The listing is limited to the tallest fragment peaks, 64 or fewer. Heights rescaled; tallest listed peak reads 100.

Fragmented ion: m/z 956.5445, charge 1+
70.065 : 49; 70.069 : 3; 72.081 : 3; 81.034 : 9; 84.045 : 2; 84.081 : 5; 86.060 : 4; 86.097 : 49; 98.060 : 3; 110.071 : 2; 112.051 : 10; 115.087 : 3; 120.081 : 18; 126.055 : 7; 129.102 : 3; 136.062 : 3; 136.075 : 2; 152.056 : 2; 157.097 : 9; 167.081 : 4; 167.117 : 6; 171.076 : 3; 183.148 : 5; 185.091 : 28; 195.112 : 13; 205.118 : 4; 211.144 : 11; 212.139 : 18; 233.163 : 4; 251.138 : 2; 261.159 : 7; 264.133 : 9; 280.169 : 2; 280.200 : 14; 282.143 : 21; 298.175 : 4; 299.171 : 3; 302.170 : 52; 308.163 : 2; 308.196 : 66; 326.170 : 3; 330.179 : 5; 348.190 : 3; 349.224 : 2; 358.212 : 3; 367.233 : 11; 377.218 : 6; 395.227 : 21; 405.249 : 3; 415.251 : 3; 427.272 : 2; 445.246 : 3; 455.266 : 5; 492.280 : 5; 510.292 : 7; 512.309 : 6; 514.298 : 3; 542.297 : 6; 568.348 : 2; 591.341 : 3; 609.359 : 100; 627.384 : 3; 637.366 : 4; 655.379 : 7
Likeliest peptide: FLSPPLPSV
Chance of being right: 99%
Runners-up: n/a
Mods: none | Elemental formula: C47H73N9O12 | Error: -0.7 ppm | Matched intensity: 78% | Bond coverage: 6 of 8 | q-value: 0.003 | Source protein: Transmembrane protein 91 (TMEM91, Q6ZNR0) | Protein's organism: Homo sapiens | Neutral mass: 955.537 Da | Stretches of unproven order: F1-L2, S8-V9
Fragment assignments: y6 = 609.359 | PPL internal = 308.196 | y3 = 302.170 | L/I immonium = 86.097 | P immonium = 70.065 | SP internal = 185.091 | SPP internal = 282.143 | LSPP internal = 395.227 | F immonium = 120.081 | PP internal = 195.112 | PL internal = 211.144 | SPP-H2O internal = 264.133 | SP-CO internal = 157.097 | b6 = 655.379 | b2 = 261.159 | b5 = 542.297 | y5 = 512.309 | PP-CO internal = 167.117 | PPLPS internal = 492.280 | PL-CO internal = 183.148 | b6-H2O = 637.366 | SP-H2O internal = 167.081 | LSP internal = 298.175 | y2 = 205.118 | a2 = 233.163 | b3 = 348.190 | a6 = 627.384 | y4 = 415.251 | y6-H2O = 591.341 | V immonium = 72.081 | a5 = 514.298 | b4 = 445.246 | PPLP internal = 405.249

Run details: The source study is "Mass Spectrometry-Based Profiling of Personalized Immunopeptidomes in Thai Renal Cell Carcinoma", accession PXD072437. The sample analysed here came from Homo sapiens. Experimental condition: material: kidney tumour tissue; clinical group: renal cell carcinoma; extract: HLA class I immunopeptides (W6/32 immunoprecipitation); fraction: 6. Note that the peptides were measured with no protease digestion. The spectra were recorded on Q Exactive HF.